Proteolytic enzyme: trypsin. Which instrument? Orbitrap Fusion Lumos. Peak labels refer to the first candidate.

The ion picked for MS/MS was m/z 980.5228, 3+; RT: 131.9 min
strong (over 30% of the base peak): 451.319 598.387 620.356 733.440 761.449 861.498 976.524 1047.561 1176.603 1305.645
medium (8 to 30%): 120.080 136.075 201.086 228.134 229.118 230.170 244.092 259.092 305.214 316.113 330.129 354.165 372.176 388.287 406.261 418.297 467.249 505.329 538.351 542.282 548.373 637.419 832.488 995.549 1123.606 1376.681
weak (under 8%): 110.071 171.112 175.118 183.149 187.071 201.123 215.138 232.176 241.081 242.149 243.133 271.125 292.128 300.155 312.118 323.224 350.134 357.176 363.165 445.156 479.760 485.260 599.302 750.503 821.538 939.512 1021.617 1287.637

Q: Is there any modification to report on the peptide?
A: Yes. Modification entry: a TMTpro tag on the N-terminus and a TMTpro tag on K20.

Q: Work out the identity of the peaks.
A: 976.524 [b6], 1047.561 [b7], 861.498 [b5], 451.319 [y1], 620.356 [b3], 733.440 [b4], 1176.603 [b8], 1305.645 [b9], 761.449 [y3], 598.387 [y2], 1376.681 [b10], 832.488 [y4], 305.214 [intact tag], 136.075 [immonium Y], 505.329 [b2], 120.080 [immonium F], 244.092 [internal-QD], 259.092 [internal-EE], 995.549 [y5], 316.113 [internal-DAE], 201.086 [internal-AE], 330.129 [internal-AEE], 406.261 [b1], 228.134 [internal-VQ], 1123.606 [y6], 229.118 [internal-DL], 300.155 [internal-EAV], 171.112 [internal-AV], 445.156 [internal-DAEE], 357.176 [internal-DLQ], 187.071 [internal-DA], 243.133 [internal-EL], 312.118 [internal-AEE-H2O], 201.123 [internal-DL-CO], 1287.637 [b9-H2O], 292.128 [internal-QY], 363.165 [internal-QYA], 241.081 [internal-EE-H2O], 242.149 [internal-LQ], 215.138 [internal-EL-CO]

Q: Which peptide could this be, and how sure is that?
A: [+304.2071]-TVDLQDAEEAVELVQYAYFK[+304.2071]
Confidence in the match: high, 99%

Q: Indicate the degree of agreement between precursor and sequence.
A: Referenced to the computed m/z of 980.5226, the error is +0.2 ppm.